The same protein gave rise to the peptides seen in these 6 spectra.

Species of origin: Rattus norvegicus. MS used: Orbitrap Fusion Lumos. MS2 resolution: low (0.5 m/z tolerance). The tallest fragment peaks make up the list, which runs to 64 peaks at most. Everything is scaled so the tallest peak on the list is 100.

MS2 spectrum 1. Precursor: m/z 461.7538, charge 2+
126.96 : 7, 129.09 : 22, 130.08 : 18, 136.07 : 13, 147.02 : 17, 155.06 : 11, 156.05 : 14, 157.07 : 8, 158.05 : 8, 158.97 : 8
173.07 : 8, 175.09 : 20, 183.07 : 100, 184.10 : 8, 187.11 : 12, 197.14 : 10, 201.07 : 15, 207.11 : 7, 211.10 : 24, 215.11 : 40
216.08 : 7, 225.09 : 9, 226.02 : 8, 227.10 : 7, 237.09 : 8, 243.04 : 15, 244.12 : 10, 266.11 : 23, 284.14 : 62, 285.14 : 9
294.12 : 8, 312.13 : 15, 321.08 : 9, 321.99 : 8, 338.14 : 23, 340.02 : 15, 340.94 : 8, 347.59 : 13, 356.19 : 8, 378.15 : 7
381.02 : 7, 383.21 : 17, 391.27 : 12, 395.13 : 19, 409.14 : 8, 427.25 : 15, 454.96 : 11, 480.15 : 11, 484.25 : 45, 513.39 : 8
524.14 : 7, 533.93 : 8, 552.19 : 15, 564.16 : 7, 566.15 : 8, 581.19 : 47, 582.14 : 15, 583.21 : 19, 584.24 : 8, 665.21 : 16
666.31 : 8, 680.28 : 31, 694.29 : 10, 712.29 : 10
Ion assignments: 147.02 y1, 284.14 y2, 383.21 y3, 484.25 y4, 583.21 y5, 712.29 y6, 211.10 b2, 340.02 b3, 129.09 y1-18, 266.11 y2-18, 183.07 a2, 312.13 a3, 584.24 y5 iso1
Sequence: [Ammonia-loss]-QVEVTVHK
Probability: 0.99
Next best: none

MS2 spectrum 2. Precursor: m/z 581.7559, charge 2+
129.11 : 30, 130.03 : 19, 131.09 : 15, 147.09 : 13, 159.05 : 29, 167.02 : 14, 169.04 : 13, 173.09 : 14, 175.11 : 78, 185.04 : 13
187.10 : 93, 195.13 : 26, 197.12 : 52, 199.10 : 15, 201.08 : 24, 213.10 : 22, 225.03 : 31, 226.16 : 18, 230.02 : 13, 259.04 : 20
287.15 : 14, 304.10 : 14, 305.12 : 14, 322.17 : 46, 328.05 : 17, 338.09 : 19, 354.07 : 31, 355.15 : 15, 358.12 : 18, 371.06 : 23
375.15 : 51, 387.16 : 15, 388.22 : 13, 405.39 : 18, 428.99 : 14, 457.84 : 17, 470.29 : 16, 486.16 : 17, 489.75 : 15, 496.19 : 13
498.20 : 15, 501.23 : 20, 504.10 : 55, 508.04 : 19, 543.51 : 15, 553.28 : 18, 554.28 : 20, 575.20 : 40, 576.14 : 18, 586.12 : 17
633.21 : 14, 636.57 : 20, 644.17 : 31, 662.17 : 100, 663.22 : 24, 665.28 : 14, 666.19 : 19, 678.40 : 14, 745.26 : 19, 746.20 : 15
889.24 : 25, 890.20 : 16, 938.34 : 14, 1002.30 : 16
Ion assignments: 175.11 y1, 304.10 y2, 375.15 y3, 504.10 y4, 575.20 y5, 662.17 y6, 938.34 y8, 225.03 b2, 354.07 b3, 501.23 b4, 358.12 y3-17, 486.16 y4-18, 197.12 a2, 576.14 y5 iso1, 663.22 y6 iso1
Sequence: [Ammonia-loss]-QLEM[Oxidation]SAEAER
Probability: 0.99
Next best: none

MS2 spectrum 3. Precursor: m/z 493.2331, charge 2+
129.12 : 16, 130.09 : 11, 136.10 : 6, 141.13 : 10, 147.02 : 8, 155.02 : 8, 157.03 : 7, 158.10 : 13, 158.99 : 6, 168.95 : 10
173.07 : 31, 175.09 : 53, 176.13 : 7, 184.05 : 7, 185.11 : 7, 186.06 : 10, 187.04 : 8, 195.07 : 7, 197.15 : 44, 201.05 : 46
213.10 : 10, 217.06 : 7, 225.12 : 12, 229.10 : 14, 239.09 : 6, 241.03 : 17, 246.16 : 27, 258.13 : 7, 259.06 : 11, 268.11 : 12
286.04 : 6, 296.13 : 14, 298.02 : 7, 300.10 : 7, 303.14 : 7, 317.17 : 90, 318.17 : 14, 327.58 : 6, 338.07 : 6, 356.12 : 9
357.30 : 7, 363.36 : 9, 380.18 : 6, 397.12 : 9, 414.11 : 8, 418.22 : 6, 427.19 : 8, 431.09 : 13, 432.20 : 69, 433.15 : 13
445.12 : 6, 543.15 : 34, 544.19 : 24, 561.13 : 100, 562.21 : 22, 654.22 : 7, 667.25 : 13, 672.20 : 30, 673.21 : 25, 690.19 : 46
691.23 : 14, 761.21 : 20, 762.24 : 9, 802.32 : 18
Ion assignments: 175.09 y1, 246.16 y2, 317.17 y3, 432.20 y4, 561.13 y5, 690.19 y6, 761.21 y7, 225.12 b2, 296.13 b3, 157.03 y1-18, 158.10 y1-17, 229.10 y2-17, 300.10 y3-17, 414.11 y4-18, 197.15 a2, 268.11 a3, 433.15 y4 iso1, 562.21 y5 iso1, 691.23 y6 iso1, 762.24 y7 iso1
Sequence: [Dehydrated]-ELAEEDAAR
Probability: 0.99
Next best: none

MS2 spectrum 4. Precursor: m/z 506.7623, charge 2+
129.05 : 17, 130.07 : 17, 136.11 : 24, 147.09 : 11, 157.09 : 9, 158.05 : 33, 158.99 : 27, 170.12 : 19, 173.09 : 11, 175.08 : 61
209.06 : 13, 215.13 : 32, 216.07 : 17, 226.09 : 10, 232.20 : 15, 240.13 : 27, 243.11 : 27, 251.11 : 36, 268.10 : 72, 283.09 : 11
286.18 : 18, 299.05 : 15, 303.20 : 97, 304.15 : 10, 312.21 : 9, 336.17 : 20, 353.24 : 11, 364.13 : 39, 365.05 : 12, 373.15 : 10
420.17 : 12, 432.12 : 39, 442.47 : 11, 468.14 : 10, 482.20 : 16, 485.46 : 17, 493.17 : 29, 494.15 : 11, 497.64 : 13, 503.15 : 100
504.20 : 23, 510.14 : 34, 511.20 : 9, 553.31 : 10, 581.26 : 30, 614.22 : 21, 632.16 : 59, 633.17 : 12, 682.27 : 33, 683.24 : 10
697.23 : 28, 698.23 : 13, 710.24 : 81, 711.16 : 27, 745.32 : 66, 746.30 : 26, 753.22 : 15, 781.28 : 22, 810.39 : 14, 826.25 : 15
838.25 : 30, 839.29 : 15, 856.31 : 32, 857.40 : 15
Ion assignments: 175.08 y1, 303.20 y3, 432.12 y4, 503.15 y5, 632.16 y6, 745.32 y7, 373.15 y7^2, 268.10 b2, 510.14 b4, 581.26 b5, 710.24 b6, 781.28 b7, 838.25 b8, 158.05 y1-17, 614.22 y6-18, 251.11 b2-17, 364.13 b3-17, 493.17 b4-17, 240.13 a2, 497.64 p-18^2, 365.05 b3-17 iso1, 494.15 b4-17 iso1, 504.20 y5 iso1, 511.20 b4 iso1, 633.17 y6 iso1, 711.16 b6 iso1, 746.30 y7 iso1, 839.29 b8 iso1
Sequence: [Ammonia-loss]-QRLEAEAGR
Probability: 0.99
Next best: none

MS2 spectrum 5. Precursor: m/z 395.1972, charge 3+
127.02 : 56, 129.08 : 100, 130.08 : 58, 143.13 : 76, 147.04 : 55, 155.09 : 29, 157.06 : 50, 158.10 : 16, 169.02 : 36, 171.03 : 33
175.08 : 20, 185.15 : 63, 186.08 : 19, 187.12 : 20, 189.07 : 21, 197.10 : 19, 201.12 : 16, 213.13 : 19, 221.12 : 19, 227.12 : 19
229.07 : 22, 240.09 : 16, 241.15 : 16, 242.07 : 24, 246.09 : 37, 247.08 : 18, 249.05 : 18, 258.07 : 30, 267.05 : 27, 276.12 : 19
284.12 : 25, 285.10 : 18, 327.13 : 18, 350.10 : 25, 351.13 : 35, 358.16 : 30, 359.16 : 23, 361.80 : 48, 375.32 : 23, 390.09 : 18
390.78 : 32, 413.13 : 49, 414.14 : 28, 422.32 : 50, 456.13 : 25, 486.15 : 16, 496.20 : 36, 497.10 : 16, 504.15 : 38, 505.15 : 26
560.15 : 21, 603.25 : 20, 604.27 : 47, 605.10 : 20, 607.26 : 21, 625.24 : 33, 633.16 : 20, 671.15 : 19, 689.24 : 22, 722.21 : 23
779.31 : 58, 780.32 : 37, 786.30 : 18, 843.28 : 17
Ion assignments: 147.04 y1, 276.12 y2, 413.13 y3, 560.15 y4, 689.24 y5, 786.30 y6, 843.28 y7, 422.32 y7^2, 242.07 b3, 129.08 b2 or y1-18
Sequence: AGLVGPEM[Oxidation]HEK
Probability: 0.99
Next best: none

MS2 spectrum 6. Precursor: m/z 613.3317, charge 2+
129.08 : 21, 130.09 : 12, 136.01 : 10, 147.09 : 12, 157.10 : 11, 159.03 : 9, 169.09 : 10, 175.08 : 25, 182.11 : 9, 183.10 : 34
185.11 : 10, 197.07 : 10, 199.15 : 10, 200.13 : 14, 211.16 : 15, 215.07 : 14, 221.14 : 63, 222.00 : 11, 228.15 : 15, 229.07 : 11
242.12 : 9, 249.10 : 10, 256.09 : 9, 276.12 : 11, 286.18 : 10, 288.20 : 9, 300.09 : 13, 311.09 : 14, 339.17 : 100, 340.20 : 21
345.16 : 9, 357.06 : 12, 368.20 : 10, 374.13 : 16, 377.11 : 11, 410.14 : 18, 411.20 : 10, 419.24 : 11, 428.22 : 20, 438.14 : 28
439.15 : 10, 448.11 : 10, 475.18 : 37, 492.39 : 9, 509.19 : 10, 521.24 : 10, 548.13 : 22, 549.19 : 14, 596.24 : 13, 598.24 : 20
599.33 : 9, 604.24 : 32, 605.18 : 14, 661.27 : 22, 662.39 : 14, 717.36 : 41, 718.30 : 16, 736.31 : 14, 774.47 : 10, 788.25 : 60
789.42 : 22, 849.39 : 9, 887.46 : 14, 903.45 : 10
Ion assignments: 175.08 y1, 374.13 y3, 475.18 y4, 717.36 y6, 788.25 y7, 887.46 y8, 211.16 b2, 339.17 b3, 438.14 b4, 509.19 b5, 157.10 y1-18, 183.10 a2, 311.09 a3, 410.14 a4, 439.15 b4 iso1, 718.30 y6 iso1, 789.42 y7 iso1
Sequence: [Ammonia-loss]-QVQVALETAQR
Probability: 0.99
Next best: none

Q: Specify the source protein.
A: Plectin (Plec, P30427).